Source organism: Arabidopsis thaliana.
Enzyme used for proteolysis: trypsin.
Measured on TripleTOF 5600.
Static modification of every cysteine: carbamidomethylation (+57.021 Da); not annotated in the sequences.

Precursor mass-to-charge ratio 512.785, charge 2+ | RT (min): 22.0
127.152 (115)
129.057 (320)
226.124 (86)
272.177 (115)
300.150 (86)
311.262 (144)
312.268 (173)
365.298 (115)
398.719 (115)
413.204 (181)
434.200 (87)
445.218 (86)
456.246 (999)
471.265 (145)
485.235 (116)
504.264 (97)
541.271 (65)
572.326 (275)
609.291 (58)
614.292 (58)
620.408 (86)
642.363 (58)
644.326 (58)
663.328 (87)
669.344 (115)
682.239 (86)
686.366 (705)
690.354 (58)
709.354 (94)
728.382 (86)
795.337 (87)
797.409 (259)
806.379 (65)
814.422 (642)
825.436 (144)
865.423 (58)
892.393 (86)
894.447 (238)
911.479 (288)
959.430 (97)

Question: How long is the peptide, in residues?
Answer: Number of residues: 9.

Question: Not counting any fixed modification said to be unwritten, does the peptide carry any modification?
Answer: None to report.

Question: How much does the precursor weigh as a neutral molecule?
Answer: 1023.555 Da, calculated as (m/z − 1.00728) × 2.

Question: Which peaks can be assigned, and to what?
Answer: [(272.18, "y2"), (471.27, "y4"), (572.33, "y5"), (686.37, "y6"), (814.42, "y7"), (911.48, "y8"), (456.25, "y8++"), (669.34, "y6-NH3"), (797.41, "y7-NH3"), (398.72, "y7-H2O++"), (894.45, "y8-NH3"), (504.26, "precursor-NH3++")]

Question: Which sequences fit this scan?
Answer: LPQNTQAPR
Confidence: confident, 99%

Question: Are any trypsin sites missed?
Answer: Zero missed sites.

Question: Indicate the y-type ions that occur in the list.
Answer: y2, y4, y5, y6, y7 and y8.

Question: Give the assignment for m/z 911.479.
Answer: The ion at m/z 911.479 is y8, corresponding to the last 8 residues (PQNTQAPR), charge 1+.

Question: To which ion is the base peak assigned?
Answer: m/z: 456.246 | Ion: y8++ | Description: the last 8 residues (PQNTQAPR), charge 2+